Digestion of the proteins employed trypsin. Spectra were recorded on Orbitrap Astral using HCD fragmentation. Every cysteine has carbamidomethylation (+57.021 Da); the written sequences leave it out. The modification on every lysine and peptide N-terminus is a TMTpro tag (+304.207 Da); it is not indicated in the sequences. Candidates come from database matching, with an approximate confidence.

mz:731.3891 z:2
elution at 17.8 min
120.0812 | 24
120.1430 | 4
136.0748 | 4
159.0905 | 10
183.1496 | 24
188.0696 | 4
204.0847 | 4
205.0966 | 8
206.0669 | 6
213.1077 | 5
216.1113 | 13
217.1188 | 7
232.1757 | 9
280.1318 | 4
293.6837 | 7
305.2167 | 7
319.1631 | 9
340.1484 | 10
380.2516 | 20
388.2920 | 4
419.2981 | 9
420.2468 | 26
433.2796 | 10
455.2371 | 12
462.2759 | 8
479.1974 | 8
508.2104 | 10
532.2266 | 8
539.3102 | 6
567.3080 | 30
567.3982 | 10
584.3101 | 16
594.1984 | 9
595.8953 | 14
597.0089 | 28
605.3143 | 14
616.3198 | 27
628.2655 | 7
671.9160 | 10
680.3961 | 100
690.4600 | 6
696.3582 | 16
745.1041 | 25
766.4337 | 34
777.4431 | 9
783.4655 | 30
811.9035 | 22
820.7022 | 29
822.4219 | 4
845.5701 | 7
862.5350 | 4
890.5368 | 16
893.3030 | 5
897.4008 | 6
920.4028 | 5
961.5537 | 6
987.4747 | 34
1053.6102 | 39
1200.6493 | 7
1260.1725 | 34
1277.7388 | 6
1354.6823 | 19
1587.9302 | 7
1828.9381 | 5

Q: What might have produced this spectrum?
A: DFLPLYFGW (99%)

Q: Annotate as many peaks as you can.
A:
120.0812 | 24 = Imm-F
120.1430 | 4 = ?
136.0748 | 4 = Imm-Y
159.0905 | 10 = Imm-W
183.1496 | 24 = ?
188.0696 | 4 = ?
204.0847 | 4 = ?
205.0966 | 8 = y_1
206.0669 | 6 = ?
213.1077 | 5 = ?
216.1113 | 13 = ?
217.1188 | 7 = ?
232.1757 | 9 = ?
280.1318 | 4 = ?
293.6837 | 7 = ?
305.2167 | 7 = tag ion
319.1631 | 9 = ?
340.1484 | 10 = ?
380.2516 | 20 = ?
388.2920 | 4 = ?
419.2981 | 9 = ?
420.2468 | 26 = b_1
433.2796 | 10 = ?
455.2371 | 12 = ?
462.2759 | 8 = ?
479.1974 | 8 = ?
508.2104 | 10 = ?
532.2266 | 8 = ?
539.3102 | 6 = a_2
567.3080 | 30 = b_2
567.3982 | 10 = ?
584.3101 | 16 = ?
594.1984 | 9 = ?
595.8953 | 14 = ?
597.0089 | 28 = ?
605.3143 | 14 = ?
616.3198 | 27 = ?
628.2655 | 7 = ?
671.9160 | 10 = ?
680.3961 | 100 = b_3
690.4600 | 6 = ?
696.3582 | 16 = ?
745.1041 | 25 = ?
766.4337 | 34 = ?
777.4431 | 9 = b_4
783.4655 | 30 = ?
811.9035 | 22 = ?
820.7022 | 29 = ?
822.4219 | 4 = ?
845.5701 | 7 = ?
862.5350 | 4 = a_5
890.5368 | 16 = b_5
893.3030 | 5 = ?
897.4008 | 6 = ?
920.4028 | 5 = ?
961.5537 | 6 = ?
987.4747 | 34 = ?
1053.6102 | 39 = b_6
1200.6493 | 7 = b_7
1260.1725 | 34 = ?
1277.7388 | 6 = ?
1354.6823 | 19 = ?
1587.9302 | 7 = ?
1828.9381 | 5 = ?

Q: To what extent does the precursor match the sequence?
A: The calculated m/z equals 731.3905; accordingly, the error equals -1.9 ppm.